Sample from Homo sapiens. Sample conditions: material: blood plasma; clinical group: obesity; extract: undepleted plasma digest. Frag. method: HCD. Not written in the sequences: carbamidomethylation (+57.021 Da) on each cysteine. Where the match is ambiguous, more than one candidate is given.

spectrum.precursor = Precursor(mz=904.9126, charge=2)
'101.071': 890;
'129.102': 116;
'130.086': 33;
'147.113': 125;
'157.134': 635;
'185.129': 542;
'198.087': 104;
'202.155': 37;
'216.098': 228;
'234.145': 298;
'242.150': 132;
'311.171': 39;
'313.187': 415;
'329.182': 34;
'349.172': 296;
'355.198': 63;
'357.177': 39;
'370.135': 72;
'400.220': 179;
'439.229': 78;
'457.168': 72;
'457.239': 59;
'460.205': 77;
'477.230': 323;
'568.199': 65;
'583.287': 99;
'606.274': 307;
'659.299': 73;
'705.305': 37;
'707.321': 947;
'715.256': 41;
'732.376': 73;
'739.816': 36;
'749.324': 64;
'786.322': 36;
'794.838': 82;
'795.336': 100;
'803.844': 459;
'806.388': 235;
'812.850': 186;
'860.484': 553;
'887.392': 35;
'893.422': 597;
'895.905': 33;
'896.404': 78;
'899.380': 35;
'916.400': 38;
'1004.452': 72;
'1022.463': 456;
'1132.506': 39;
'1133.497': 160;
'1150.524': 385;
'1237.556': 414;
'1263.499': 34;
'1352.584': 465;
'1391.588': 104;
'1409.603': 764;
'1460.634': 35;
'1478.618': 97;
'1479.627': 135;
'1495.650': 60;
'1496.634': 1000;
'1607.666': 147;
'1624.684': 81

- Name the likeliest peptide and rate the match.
  ALQSGN[Deamidated]SQESVTEQDSK (99%)

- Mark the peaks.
  y1 at 147.113, y2 at 234.145, y3 at 349.172, y4 at 477.230, y5 at 606.274, y6 at 707.321, y7 at 806.388, y8 at 893.422, y9 at 1022.463, y10 at 1150.524, y11 at 1237.556, y12 at 1352.584, y13 at 1409.603, y13 2+ at 705.305, y14 at 1496.634, y15 at 1624.684, y15 2+ at 812.850, b2 at 185.129, b3 at 313.187, b4 at 400.220, b5 at 457.239, b7 at 659.299, b9 at 916.400, y1-H2O at 129.102, y1-NH3 at 130.086, y4-NH3 at 460.205, y9-H2O at 1004.452, y10-H2O at 1132.506, y10-NH3 at 1133.497, y13-H2O at 1391.588, y14-H2O at 1478.618, y14-H2O 2+ at 739.816, y15-NH3 at 1607.666, y15-H2O 2+ at 803.844, b5-H2O at 439.229, b9-NH3 at 899.380, a2 at 157.134, prec-H2O 2+ at 895.905, prec-NH3 2+ at 896.404, QS-H2O internal at 198.087, QS internal at 216.098, LQ internal at 242.150, LQS-H2O internal at 311.171, LQS internal at 329.182, Q immonium at 101.071, y14-H2O M+1 at 1479.627